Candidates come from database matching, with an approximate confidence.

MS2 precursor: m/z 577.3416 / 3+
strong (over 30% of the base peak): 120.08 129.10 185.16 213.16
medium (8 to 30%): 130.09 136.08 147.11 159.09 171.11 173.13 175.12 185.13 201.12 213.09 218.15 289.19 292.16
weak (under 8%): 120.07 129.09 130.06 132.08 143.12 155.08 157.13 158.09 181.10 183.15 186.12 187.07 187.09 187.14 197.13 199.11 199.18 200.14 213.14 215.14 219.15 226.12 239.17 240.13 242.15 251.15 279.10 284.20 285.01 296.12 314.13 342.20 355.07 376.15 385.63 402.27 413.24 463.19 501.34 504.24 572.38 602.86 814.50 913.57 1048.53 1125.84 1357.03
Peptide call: LVTPDYKVEIAVIAAK (99%)
Modified residues: none | Monoisotopic mass: 1729.0026 Da | Mass error: +0.2 ppm | Share of listed intensity explained: 66% | Protein match: RidA family protein (LMG27198_37170, A0A9W6GXN5) | Measured neutral mass: 1729.003 Da | Order not shown by the fragments: L1-V2, T3-D5, Y6-K7, E9-I10, A11-V12
Fragment ions:
y(1)-H2O	129.10
y(1)-NH3	130.09
immonium Y	136.08
int. AV-CO	143.12
y(1)	147.11
int. IA-CO	157.13
int. AV	171.11
int. TP-H2O	181.10
int. IA	185.13
a(2)	185.16
int. TP	199.11
y(2)-H2O	200.14
y(2)-NH3	201.12
int. PD	213.09
b(2)	213.16
y(2)	218.15
int. DY	279.10
int. IAV	284.20
y(3)	289.19
int. YK	292.16
int. TPD-H2O	296.12
int. TPD	314.13
int. PDY	376.15
y(4)	402.27
int. VEIA	413.24
y(6)	572.38
y(11)²⁺	602.86
y(8)	814.50
y(9)	913.57

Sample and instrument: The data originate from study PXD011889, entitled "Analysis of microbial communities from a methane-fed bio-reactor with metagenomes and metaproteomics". Sample conditions: organism: bioreactor microbial community (Methylocystis, Pseudoxanthomonas, Meiothermus); treatment: methane with selenate as electron acceptor. Protease used: trypsin. Spectra from Q Exactive Plus, fragmentation method HCD.